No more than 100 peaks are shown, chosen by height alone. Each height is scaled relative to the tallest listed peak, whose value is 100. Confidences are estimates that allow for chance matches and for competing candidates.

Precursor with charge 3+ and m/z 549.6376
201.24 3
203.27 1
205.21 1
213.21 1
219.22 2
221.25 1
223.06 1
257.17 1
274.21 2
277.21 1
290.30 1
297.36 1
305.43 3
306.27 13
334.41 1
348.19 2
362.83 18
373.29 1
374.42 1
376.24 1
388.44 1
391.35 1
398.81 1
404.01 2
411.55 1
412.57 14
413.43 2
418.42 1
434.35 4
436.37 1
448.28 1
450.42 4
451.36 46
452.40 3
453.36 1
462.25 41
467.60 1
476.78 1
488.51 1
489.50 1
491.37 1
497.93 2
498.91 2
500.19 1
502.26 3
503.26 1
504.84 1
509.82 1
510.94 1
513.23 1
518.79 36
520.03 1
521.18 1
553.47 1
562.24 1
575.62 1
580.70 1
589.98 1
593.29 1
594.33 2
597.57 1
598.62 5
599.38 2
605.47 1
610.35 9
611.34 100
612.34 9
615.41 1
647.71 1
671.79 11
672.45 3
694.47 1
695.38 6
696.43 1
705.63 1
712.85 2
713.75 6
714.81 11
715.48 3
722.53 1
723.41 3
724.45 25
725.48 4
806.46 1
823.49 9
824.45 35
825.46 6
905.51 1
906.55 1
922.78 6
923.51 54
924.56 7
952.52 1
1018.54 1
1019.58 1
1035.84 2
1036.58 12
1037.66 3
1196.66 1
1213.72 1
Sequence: [+304.2054]-ENFEVLC[+57.0215]K[+304.2054]
Posterior probability: 0.99
PTMs: an iTRAQ 8-plex tag on the N-terminus, carbamidomethylation on C7 and an iTRAQ 8-plex tag on K8
Formula: C59[13C]14H119N17[15N]2O21S
Calculated monoisotopic mass: 1645.8959 Da
Error: -3.0 ppm
Order not fixed by the main ion series: E1-F3
Assigned peaks: 306.27 is y2++, 362.83 is y3++, 412.57 is y4++ or b4++, 451.36 is y1, 452.40 is y1 isotope, 462.25 is b5++, 518.79 is b6++, 594.33 is y2-NH3, 611.34 is y2, 612.34 is y2 isotope, 695.38 is b3, 696.43 is b3 isotope, 724.45 is y3, 725.48 is y3 isotope, 823.49 is y4, 824.45 is b4, 825.46 is b4 isotope, 923.51 is b5, 924.56 is b5 isotope, 1036.58 is b6, 1037.66 is b6 isotope

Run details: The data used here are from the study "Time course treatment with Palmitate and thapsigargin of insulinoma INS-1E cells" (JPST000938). Organism of origin: Rattus rattus. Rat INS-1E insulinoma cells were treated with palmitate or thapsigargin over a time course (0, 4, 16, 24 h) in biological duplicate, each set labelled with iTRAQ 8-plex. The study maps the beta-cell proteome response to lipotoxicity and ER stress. Conditions of this sample: material: INS-1E insulinoma cells; strain: INS-1E. Protein digestion was performed with trypsin. Peptides were fragmented with CID and the spectra were recorded on LTQ Orbitrap Velos. MS2 resolution: low (0.5 m/z tolerance).